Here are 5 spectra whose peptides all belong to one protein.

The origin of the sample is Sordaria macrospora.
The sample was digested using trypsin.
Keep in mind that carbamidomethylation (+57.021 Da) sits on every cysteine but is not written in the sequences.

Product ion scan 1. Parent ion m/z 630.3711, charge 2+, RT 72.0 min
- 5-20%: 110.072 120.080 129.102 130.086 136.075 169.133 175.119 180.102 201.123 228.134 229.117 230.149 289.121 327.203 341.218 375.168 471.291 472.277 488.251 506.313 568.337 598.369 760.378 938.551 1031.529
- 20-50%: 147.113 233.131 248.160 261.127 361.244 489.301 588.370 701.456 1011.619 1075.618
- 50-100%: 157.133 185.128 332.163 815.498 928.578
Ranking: {"AIM[+15.9949]LNLVQLTK": "almost certain, 99%"}
Peak annotations:
157.133: a2
815.498: y7
928.578: y8
332.163: b3
185.128: b2
588.370: y5
1011.619: y9-CH4SO
233.131: internal-IM[+15.9949]-CO
701.456: y6
489.301: y4
1075.618: y9
248.160: y2
147.113: y1
261.127: internal-IM[+15.9949]
361.244: y3
129.102: y1-H2O
472.277: y4-NH3
341.218: internal-LNL
228.134: internal-LN
375.168: internal-M[+15.9949]LN
488.251: internal-IM[+15.9949]LN
598.369: precursor-CH4SO^2
130.086: y1-NH3
230.149: y2-H2O
471.291: y4-H2O
327.203: internal-NLV

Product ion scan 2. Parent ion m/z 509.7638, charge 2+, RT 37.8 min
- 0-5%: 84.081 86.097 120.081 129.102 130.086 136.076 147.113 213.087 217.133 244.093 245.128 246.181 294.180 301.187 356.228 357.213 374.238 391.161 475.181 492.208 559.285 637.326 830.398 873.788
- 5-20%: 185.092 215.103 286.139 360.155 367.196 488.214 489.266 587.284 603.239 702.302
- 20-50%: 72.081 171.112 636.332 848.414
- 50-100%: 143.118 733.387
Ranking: {"AVDPFDQVK": "almost certain, 99%"}
Peak annotations:
143.118: a2
733.387: y6
171.112: b2
72.081: imm(V)
848.414: y7
636.332: y5
286.139: b3
489.266: y4
488.214: internal-PFDQ
367.196: y6^2
587.284: internal-PFDQV
360.155: internal-DPF
215.103: internal-VD
185.092: internal-DP-CO
374.238: y3
147.113: y1
129.102: y1-H2O
120.081: imm(F)
245.128: internal-PF
213.087: internal-DP
244.093: internal-DQ
356.228: y3-H2O
357.213: y3-NH3
475.181: internal-DPFD
830.398: y7-H2O
130.086: y1-NH3
246.181: y2
217.133: internal-PF-CO
84.081: imm(K-NH3)
391.161: internal-FDQ

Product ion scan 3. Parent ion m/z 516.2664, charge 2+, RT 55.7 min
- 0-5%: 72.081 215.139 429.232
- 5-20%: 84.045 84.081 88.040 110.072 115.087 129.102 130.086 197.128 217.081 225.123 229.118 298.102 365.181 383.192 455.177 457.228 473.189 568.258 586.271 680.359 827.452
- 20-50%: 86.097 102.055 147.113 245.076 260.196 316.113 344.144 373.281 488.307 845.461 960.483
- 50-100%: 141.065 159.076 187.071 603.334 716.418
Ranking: {"ADELDDLLK": "almost certain, 99%"}
Peak annotations:
187.071: b2
603.334: y5
716.418: y6
159.076: a2
845.461: y7
147.113: y1
344.144: internal-LDD
260.196: y2
86.097: imm(L/I)
102.055: imm(E)
316.113: b3
373.281: y3
245.076: internal-DE
488.307: y4
960.483: y8
129.102: y1-H2O
457.228: internal-LDDL
827.452: y7-H2O
130.086: y1-NH3
217.081: internal-DE-CO
84.081: imm(K-NH3)
473.189: internal-DELD
88.040: imm(D)
84.045: imm(E-H2O)
229.118: internal-LD
298.102: b3-H2O

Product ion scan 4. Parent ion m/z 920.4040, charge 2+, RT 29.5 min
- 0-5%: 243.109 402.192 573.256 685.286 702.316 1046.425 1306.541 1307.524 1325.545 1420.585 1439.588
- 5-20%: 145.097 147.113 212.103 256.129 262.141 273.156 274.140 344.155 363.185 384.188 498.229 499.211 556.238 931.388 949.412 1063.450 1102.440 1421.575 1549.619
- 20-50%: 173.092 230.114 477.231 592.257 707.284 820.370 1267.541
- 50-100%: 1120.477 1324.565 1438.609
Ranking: {"TATQNGFGNELDDNTDK": "almost certain, 99%"}
Peak annotations:
1120.477: y10
1324.565: y12
1438.609: y13
1267.541: y11
707.284: y6
592.257: y5
230.114: internal-TQ
820.370: y7
173.092: b2
477.231: y4
1063.450: y9
949.412: y8
1421.575: y13-NH3
145.097: a2
556.238: b6-NH3
363.185: y3
256.129: b3-H2O
262.141: y2
344.155: internal-TQN
212.103: internal-TQ-H2O
274.140: b3
499.211: b5-NH3
498.229: b5-H2O
147.113: y1
384.188: b4-H2O
1420.585: y13-H2O
1046.425: y9-NH3
702.316: b7-H2O
243.109: internal-QN

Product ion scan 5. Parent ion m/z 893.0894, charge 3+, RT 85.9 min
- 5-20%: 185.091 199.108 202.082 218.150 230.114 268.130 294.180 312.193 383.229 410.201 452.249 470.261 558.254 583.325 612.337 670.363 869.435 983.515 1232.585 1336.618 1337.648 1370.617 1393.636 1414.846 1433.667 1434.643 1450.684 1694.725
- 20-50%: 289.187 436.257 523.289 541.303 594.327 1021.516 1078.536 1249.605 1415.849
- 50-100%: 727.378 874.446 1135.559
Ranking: {"AASPTLAGSNLDEGGSNGGFFGSFFAAK": "almost certain, 99%"}
Peak annotations:
727.378: y7
874.446: y8
1135.559: y11
1078.536: y10
1021.516: y9
436.257: y4
1249.605: y12
289.187: y3
523.289: b6-H2O
541.303: b6
594.327: b7-H2O
1450.684: y15
583.325: y5
612.337: b7
670.363: y6
218.150: y2
983.515: b11
410.201: b5-H2O
383.229: internal-PTLA
230.114: b3
294.180: internal-PTL-H2O
199.108: internal-PT
312.193: internal-PTL
1232.585: y12-NH3
185.091: internal-SP
202.082: internal-SN

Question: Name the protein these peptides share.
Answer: Vacuolar protein sorting-associated protein 1 (SMACR_04485, A0A8S8ZX08).

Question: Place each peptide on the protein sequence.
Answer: TATQNGFGNELDDNTDK (89-105), AVDPFDQVK (405-413), AASPTLAGSNLDEGGSNGGFFGSFFAAK (563-590), AIMLNLVQLTK (644-654), ADELDDLLK (668-676).

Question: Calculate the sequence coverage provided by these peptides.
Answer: Coverage by residue: 74 of 706 (10%).